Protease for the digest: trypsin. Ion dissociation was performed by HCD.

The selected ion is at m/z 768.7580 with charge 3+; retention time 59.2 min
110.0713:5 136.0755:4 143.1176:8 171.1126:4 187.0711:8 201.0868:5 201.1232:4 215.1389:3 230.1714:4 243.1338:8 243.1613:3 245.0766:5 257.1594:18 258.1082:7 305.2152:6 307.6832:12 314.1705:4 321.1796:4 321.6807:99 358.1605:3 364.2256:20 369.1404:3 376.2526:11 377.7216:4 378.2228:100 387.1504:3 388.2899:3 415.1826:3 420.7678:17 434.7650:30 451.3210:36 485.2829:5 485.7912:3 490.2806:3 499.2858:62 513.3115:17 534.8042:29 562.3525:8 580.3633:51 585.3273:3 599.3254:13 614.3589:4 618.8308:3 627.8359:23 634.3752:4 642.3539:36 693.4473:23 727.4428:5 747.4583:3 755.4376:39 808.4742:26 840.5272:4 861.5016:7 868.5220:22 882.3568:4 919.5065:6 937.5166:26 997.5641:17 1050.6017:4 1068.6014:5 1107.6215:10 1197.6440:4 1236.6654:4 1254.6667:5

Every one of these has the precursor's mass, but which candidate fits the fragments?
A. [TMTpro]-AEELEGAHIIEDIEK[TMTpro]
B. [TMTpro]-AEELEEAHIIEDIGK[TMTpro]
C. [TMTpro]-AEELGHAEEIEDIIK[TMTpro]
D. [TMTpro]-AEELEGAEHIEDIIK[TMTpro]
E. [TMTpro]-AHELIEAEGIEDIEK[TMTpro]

It's E: [TMTpro]-AHELIEAEGIEDIEK[TMTpro]. Matched b and y ions stand at 9 for A, 2 for B, 2 for C, 2 for D and 26 for E.

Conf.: 99%
Fragment matches: 451.3210 y1 +K[TMTpro] | 580.3633 y2 +E | 693.4473 y3 +I | 808.4742 y4 +D | 937.5166 y5 +E | 1050.6017 y6 +I | 1107.6215 y7 +G | 1236.6654 y8 +E | 618.8308 y8^2 | 376.2526 b1 +[TMTpro]-A | 513.3115 b2 +H | 257.1594 b2^2 | 642.3539 b3 +E | 321.6807 b3^2 | 755.4376 b4 +L | 378.2228 b4^2 | 868.5220 b5 +I | 434.7650 b5^2 | 997.5641 b6 +E | 499.2858 b6^2 | 1068.6014 b7 +A | 534.8042 b7^2 | 1197.6440 b8 +E | 599.3254 b8^2 | 1254.6667 b9 +G | 627.8359 b9^2 | 562.3525 y2-H2O | 919.5065 y5-H2O | 490.2806 b6-H2O^2 | 614.3589 a3 | 727.4428 a4 | 840.5272 a5 | 143.1176 int GI-CO | 171.1126 int GI | 187.0711 int EG | 201.0868 int EA | 215.1389 int EL-CO | 243.1338 int EL | 245.0766 int ED | 258.1082 int AEG | 314.1705 int IEA | 358.1605 int IED | 387.1504 int EAEG | 415.1826 int GIED | 110.0713 immonium H | 305.2152 tag ion
Likely co-fragmented peptide: [TMTpro]-EVTLNLYDTAGQEDYDR, charge 3, m/z 769.38; its peaks: 634.3752 b3 | 747.4583 b4 | 861.5016 b5 | 882.3568 y7